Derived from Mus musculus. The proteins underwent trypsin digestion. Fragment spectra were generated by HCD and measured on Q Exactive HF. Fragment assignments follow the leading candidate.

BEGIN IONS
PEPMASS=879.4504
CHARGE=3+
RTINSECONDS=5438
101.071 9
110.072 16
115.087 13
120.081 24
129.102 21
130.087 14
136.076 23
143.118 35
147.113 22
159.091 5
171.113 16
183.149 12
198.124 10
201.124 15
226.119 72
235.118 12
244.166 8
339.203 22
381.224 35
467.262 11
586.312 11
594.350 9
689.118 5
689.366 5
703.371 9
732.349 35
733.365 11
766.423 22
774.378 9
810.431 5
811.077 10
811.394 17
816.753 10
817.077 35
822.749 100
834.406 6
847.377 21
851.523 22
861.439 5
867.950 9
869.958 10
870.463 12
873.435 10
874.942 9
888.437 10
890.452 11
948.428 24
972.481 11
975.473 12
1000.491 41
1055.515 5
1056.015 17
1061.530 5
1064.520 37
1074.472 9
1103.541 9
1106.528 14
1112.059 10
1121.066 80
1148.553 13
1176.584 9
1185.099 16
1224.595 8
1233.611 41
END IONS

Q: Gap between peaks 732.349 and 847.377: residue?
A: The separation is 115.028, consistent with asparagine (N) with deamidation at residue mass 115.027.

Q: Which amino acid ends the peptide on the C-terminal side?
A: Residue: lysine (K).

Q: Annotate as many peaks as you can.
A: 147.113 y1 +K, 381.224 y3 +PH, 732.349 y6 +GMY, 847.377 y7 +N(deam), 948.428 y8 +T, 1148.553 y10 +SL, 890.452 y15++, 1000.491 y17++ +GY, 1064.520 y18++ +Q, 1121.066 y19++ +L, 1185.099 y20++ +Q, 1233.611 y21++ +P, 822.749 y21+++, 171.113 b2 +AV, 129.102 y1-H2O, 130.087 y1-NH3, 1055.515 y18-H2O++, 1056.015 y18-NH3++, 1112.059 y19-H2O++, 1176.584 y20-NH3++, 1224.595 y21-H2O++, 143.118 a2, 873.435 parent-H2O+++, 198.124 PQ-CO internal, 201.124 SL internal, 226.119 PQ internal, 235.118 PH internal, 339.203 PQL internal, 467.262 PQLQ internal, 101.071 Q immonium, 110.072 H immonium, 120.081 F immonium, 136.076 Y immonium

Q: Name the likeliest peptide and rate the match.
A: AVPQLQGYLRSQFSLTN(deam)GMYPHK
ID confidence: 99%